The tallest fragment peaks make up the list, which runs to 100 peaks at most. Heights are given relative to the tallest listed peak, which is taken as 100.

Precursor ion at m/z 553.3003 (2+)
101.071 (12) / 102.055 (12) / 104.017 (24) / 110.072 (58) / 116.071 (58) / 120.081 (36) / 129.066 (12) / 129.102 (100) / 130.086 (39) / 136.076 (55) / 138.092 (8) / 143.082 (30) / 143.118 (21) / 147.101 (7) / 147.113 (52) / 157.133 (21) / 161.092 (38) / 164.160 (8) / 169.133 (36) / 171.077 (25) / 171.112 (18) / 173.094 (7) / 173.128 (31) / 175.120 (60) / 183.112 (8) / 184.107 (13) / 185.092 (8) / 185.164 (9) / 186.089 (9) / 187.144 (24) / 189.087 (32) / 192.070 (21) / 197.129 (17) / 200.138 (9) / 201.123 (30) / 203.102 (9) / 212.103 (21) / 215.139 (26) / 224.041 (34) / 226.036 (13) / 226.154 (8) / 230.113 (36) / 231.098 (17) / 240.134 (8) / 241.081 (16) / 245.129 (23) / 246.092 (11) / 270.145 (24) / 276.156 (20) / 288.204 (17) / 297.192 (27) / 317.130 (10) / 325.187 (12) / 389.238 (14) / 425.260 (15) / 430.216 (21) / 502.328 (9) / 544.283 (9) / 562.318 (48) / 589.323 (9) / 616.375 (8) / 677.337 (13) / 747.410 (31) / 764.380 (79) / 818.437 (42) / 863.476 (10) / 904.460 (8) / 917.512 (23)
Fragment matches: y1 +K = 147.113, y2 +E = 276.156, y3 +I = 389.238, y4 +L = 502.328, y6 +NM = 747.410, y7 +A = 818.437, y8 +V = 917.512, b2 +ST = 189.087, y1-H2O = 129.102, y1-NH3 = 130.086, b2-H2O = 171.077, b3-H2O = 270.145, a2 = 161.092, internal ANM = 317.130, Imm-E = 102.055
Possible identities:
- STVANMLIEK, 99%
Elemental formula: C47H84N12O16S
Theoretical neutral mass: 1104.5849 Da
Error: +1.0 ppm
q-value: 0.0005
From protein: Dephospho-CoA kinase (coaE, O34932)
Residues whose order the peaks leave open: S1-T2, N5-M6

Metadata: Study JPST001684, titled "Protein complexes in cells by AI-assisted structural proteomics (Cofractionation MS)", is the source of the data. Material from Bacillus subtilis subsp. subtilis str. 168 was analysed. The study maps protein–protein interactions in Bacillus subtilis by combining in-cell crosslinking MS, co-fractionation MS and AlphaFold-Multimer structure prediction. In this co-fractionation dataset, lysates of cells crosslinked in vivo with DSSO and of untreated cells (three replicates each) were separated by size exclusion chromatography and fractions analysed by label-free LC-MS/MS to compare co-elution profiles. Recorded for this sample: strain: 168. Protein cleavage by trypsin. The spectra were recorded on Q Exactive.